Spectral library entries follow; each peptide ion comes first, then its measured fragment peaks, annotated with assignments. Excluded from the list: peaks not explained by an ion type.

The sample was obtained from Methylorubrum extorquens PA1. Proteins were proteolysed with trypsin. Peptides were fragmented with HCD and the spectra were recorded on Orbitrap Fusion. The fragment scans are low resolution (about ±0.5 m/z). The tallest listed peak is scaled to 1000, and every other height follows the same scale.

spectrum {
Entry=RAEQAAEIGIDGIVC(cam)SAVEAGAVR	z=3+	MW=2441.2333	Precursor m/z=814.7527
#ProductMz | norm. int. | Annotation
175.22 | 538 | y1
402.22 | 480 | y4
463.75 | 616 | b9++
473.33 | 619 | y5
520.28 | 319 | b10++
602.34 | 963 | y6
606.30 | 430 | b12++
701.45 | 615 | y7
756.50 | 668 | b7
758.85 | 328 | y15++
772.65 | 342 | y8
859.56 | 651 | y9
869.56 | 406 | b8
926.55 | 735 | b9
1019.60 | 1000 | y10
1020.65 | 344 | y10 13C
1039.63 | 232 | b10
1211.66 | 276 | b12
}
ID confidence: very high, 99%

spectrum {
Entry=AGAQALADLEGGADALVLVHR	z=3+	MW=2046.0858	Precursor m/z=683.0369
#ProductMz | norm. int. | Annotation
175.16 | 510 | y1
200.15 | 748 | b3
262.79 | 236 | y4++
312.21 | 593 | y2
328.21 | 250 | b4
371.19 | 282 | a5
399.24 | 499 | b5
411.17 | 361 | y3
484.42 | 240 | a6
524.33 | 776 | y4
554.47 | 634 | y11++
619.06 | 445 | y12++
623.55 | 817 | y5
675.70 | 736 | y13++
732.97 | 500 | y14++
736.57 | 521 | y6
768.37 | 1000 | y15++
807.60 | 409 | y7
825.28 | 730 | y16++
860.58 | 343 | y17++
922.60 | 469 | y8
923.71 | 264 | y8 13C
1050.62 | 305 | y10
1051.57 | 244 | y10 13C
1107.64 | 621 | y11
1236.76 | 384 | y12
}
ID confidence: very high, 99%

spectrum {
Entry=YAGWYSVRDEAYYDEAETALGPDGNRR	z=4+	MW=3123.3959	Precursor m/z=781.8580
#ProductMz | norm. int. | Annotation
136.12 | 216 | imm. Y
159.14 | 21 | imm. W
207.13 | 166 | a2
235.12 | 85 | b2
251.78 | 32 | y4++
450.29 | 29 | a4
528.89 | 32 | y10++
750.69 | 117 | y14++
799.91 | 59 | y21+++
828.97 | 95 | y22+++
832.65 | 64 | y15++
883.30 | 370 | y23+++
914.04 | 55 | y16++
964.56 | 1000 | y25+++
988.07 | 189 | y26+++
}
ID confidence: very high, 99%